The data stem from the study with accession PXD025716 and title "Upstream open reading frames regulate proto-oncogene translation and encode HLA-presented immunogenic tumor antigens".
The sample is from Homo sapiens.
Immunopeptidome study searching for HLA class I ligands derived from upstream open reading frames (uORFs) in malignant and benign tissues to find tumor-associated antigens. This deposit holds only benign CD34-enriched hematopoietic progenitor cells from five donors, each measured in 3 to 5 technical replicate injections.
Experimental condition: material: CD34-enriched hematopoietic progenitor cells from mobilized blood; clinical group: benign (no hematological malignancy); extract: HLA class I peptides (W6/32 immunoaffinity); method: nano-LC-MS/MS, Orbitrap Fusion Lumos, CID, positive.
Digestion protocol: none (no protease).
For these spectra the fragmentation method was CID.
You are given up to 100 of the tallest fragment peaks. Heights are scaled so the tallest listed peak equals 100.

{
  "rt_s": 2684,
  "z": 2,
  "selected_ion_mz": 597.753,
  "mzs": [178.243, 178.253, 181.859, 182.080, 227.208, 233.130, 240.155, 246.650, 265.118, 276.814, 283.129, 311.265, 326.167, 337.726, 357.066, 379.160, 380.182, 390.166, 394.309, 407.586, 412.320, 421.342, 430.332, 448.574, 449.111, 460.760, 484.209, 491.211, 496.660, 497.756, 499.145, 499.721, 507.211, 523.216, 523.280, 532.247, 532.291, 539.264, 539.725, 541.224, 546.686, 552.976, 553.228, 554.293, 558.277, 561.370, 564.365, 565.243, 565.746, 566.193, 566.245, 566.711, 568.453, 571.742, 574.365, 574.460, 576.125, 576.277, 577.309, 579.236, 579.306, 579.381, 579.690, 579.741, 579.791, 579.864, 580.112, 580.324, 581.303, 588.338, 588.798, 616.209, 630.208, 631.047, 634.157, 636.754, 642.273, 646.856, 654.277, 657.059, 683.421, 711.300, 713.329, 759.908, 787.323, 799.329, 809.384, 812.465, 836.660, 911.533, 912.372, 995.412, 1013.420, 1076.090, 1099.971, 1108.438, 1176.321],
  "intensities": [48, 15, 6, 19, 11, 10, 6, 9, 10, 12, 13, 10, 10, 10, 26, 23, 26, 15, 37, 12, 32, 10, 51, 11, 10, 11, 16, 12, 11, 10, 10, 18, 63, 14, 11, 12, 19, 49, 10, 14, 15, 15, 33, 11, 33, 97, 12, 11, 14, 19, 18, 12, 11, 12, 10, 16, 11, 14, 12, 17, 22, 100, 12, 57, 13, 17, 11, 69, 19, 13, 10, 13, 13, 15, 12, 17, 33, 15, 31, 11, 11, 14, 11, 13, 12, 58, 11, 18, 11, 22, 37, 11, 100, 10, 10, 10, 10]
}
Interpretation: YPEYTGSNTY (prob. 0.99)
PTMs: none; Theoretical neutral mass: 1193.4877 Da; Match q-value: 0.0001; From protein: Guanine nucleotide-binding protein G(i) subunit alpha-3 (GNAI3, P08754); Position in protein: 287-296; Taxon: Homo sapiens; Measured neutral mass: 1193.491 Da
Interpreted peaks: 182.080 [y1], 233.130 [a2], 265.118 [y2-H2O], 283.129 [y2], 379.160 [y3-H2O], 390.166 [b3], 484.209 [y4], 491.211 [internal PEYT], 523.216 [y5-H2O], 541.224 [y5], 553.228 [b4], 642.273 [y6], 654.277 [b5], 711.300 [b6], 787.323 [y7-H2O], 912.372 [b8], 995.412 [b9-H2O], 1013.420 [b9]